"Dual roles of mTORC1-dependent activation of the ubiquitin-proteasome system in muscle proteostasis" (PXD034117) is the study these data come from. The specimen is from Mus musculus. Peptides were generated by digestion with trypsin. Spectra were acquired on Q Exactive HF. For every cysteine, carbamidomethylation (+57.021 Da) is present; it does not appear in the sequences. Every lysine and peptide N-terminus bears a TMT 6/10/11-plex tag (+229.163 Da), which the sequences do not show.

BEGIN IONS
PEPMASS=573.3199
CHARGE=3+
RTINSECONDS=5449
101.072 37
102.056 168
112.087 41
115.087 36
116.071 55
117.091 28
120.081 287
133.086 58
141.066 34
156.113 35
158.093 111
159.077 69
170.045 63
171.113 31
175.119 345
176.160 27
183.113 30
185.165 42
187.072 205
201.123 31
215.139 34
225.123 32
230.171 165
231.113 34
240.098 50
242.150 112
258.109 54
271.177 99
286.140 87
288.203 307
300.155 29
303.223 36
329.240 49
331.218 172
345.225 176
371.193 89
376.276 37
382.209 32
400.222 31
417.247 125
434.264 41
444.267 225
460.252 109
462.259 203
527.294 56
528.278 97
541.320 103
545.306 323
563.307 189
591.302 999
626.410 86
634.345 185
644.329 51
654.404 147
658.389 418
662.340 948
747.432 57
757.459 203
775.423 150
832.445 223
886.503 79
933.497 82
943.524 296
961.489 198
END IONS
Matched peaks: 175.12: y1 +R; 288.20: y2 +L; 417.25: y3 +E; 545.31: y4 +Q; 658.39: y5 +L; 757.46: y6 +V; 886.50: y7 +E; 943.52: y8 +G; 331.22: b1 +T; 462.26: b2 +M; 591.30: b3 +E; 662.34: b4 +A; 775.42: b5 +I; 832.45: b6 +G; 961.49: b7 +E; 158.09: y1-NH3; 271.18: y2-NH3; 400.22: y3-NH3; 527.29: y4-H2O; 528.28: y4-NH3; 644.33: b4-H2O; 303.22: a1; 434.26: a2; 563.31: a3; 634.35: a4; 747.43: a5; 933.50: a7; 159.08: internal GE-CO; 171.11: internal IG; 187.07: internal GE; 240.10: internal QE-H2O; 242.15: internal LQ; 258.11: internal QE; 286.14: internal GEV; 300.16: internal IGE; 371.19: internal LQE; 101.07: immonium Q; 102.06: immonium E; 112.09: immonium R-NH3; 230.17: cleaved tag
Candidate: TMEAIGEVLQELR (high)
PTMs: only the fixed ones; Elemental formula: C71[13C]4H129N18[15N]O24S; Matched intensity: 80%; Cleavages seen: 12 of 12; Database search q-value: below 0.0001; Protein match: Required for excision 1-B domain-containing protein (Rex1bd, Q9CYZ6); Position in protein: 150-162; Taxon: Mus musculus; Neutral mass: 1716.938 Da; Residues the ladder does not order: none